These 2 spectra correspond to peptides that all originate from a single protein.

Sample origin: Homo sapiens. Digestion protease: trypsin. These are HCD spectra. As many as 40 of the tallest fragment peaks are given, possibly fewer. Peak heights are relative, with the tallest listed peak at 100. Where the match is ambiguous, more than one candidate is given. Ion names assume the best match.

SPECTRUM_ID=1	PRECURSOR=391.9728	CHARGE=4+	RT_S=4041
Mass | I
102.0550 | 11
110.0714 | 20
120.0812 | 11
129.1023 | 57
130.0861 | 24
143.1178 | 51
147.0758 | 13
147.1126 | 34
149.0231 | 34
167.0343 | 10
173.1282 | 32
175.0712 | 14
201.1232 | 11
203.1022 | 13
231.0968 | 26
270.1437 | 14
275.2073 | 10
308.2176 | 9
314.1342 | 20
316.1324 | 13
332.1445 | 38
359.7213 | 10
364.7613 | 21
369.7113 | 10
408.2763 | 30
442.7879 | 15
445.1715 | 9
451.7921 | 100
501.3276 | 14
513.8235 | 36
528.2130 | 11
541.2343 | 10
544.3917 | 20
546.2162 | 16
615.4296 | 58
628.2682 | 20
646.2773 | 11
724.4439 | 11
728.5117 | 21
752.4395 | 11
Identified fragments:
y1	147.1126
y2	275.2073
y4	544.3917
y5	615.4296
y5^2	308.2176
y6	728.5117
y6^2	364.7613
y7^2	408.2763
y8^2	451.7921
y9^2	501.3276
b2	231.0968
b3	332.1445
y1-18	129.1023
y1-17	130.0861
y8-18^2	442.7879
b3-18	314.1342
b4-18	445.1715
b5-18	546.2162
a2	203.1022
int(SS-28)	147.0758
int(TV-28)	173.1282
int(SS)	175.0712
int(TV)	201.1232
E immonium	102.0550
Possible sequences:
1. TETMTVSSLAIRKK [very strong, 99%]

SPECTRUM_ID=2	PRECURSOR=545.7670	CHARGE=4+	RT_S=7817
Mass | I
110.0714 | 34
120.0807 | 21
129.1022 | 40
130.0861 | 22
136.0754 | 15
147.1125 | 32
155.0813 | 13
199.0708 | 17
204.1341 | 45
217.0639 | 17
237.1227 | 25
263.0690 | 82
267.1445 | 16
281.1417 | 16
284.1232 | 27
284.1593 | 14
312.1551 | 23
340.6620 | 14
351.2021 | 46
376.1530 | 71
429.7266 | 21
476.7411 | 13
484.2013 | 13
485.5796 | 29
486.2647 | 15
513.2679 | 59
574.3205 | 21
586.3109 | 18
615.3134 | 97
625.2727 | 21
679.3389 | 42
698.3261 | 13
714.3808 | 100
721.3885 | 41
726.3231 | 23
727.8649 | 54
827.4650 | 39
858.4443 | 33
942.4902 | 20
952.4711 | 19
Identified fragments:
y1	147.1125
y5	574.3205
y6	721.3885
y7	858.4443
y7^2	429.7266
y8^2	486.2647
y10^2	586.3109
y12^2	679.3389
y13^2	727.8649
y13^3	485.5796
b5	625.2727
b6	726.3231
y1-18	129.1022
y1-17	130.0861
a2	237.1227
a6	698.3261
int(PGE)	284.1232
int(PGEAE)	484.2013
H immonium	110.0714
F immonium	120.0807
Y immonium	136.0754
Possible sequences:
1. TYRGM(+15.99)TPGEAEIHFLENAK [very strong, 99%]
Further peaks fit a co-eluting peptide: M(+15.99)DLVTYFGK [z=2] - y2 204.1341, b2 263.0690, y3 351.2021, b3 376.1530, y5 615.3134, y6 714.3808, y7 827.4650, y8 942.4902

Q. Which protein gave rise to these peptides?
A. Band 4.1-like protein 1 (EPB41L1, Q9H4G0).

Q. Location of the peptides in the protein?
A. TYRGMTPGEAEIHFLENAK (260-278), TETMTVSSLAIRKK (697-710).

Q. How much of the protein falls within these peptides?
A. 33 of 881 residues (4%).